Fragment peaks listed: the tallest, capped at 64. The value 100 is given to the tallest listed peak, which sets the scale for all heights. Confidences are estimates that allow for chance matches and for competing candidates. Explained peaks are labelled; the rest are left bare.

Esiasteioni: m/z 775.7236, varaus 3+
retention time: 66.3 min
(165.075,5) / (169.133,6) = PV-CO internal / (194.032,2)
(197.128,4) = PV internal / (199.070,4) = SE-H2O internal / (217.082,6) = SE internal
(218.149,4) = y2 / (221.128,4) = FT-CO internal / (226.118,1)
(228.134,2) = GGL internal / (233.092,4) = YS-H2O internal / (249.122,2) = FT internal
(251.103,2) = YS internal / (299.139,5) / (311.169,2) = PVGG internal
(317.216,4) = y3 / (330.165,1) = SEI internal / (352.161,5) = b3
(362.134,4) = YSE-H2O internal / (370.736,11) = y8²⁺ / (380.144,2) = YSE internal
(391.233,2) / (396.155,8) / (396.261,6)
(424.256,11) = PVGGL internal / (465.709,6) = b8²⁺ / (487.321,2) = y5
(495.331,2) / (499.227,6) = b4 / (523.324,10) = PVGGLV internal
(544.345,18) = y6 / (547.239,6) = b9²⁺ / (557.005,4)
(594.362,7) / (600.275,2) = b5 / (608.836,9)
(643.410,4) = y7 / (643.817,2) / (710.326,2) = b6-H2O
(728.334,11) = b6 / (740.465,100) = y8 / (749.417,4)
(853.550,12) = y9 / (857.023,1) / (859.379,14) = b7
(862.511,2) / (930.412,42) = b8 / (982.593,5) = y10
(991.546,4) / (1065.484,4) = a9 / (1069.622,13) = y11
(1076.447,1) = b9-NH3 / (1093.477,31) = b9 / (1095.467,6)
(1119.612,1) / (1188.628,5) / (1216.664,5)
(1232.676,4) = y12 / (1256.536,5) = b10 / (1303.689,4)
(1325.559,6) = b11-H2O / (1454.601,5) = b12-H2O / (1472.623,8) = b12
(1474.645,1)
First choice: DVHFTQMAYYSEIPVGGLVAK (very high, 99%)
PTMs: none
Theoretical neutral mass: 2324.1511 Da
Error: -0.9 ppm
Bond coverage: 16 of 20
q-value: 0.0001
Organism: Saccharomyces cerevisiae
Order taken from the database: D1-H3, G17-L18, A20-K21

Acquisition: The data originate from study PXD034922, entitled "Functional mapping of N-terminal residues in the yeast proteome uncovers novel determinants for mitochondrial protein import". Taxonomy: Saccharomyces cerevisiae. Sample details: strain: BY4741; material: cells; genotype: ARD1-protein A tagged; treatment: bait Ard1p (NatA); extract: IgG affinity purification of translating ribosomes (sel-TRAP). Digestion enzyme: trypsin. Spectra were acquired by HCD fragmentation; the instrument was Q Exactive.